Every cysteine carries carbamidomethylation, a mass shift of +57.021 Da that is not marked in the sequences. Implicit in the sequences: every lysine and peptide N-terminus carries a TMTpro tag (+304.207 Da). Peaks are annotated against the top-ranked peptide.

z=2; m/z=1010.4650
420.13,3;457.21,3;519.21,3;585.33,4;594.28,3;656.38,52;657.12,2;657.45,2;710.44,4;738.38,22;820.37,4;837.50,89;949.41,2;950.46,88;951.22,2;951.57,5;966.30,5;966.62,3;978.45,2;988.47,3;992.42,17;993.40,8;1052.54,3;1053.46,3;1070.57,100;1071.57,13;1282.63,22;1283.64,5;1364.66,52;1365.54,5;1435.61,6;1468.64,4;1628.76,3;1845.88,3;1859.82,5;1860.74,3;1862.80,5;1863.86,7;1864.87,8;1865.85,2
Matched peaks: y_5 at 585.33, y_6 at 656.38, a_4 at 710.44, b_4 at 738.38, b_6 at 950.46, y_10-H2O at 1052.54, y_10 at 1070.57, y_10 iso1 at 1071.57, y_12 at 1282.63, y_12 iso1 at 1283.64, b_10 at 1364.66, b_10 iso1 at 1365.54, b_11 at 1435.61, y_14 at 1468.64, y_15 at 1628.76, b_15 at 1845.88
Assignment: SCGEPDPTTDAPSPER, good, 90%
Precursor mass error: -1.1 ppm; Bond coverage: 7 of 15; Precursor neutral mass: 2018.915 Da; Residues the ladder does not order: G3-E4, P5-D6, P7-D10, P12-E15

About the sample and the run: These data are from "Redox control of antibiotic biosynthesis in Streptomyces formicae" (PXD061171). Sample origin: Streptomyces formicae. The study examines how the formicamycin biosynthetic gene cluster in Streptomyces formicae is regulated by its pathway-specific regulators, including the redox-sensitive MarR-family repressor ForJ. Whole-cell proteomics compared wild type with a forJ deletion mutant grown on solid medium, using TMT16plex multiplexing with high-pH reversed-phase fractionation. Recorded for this sample: material: whole-cell biomass; medium: SFM agar; time: 5 days growth. Protease for the digest: trypsin. Acquisition details: instrument Orbitrap Eclipse, fragmentation CID. Low-resolution MS/MS; allow 0.5 m/z on fragment masses.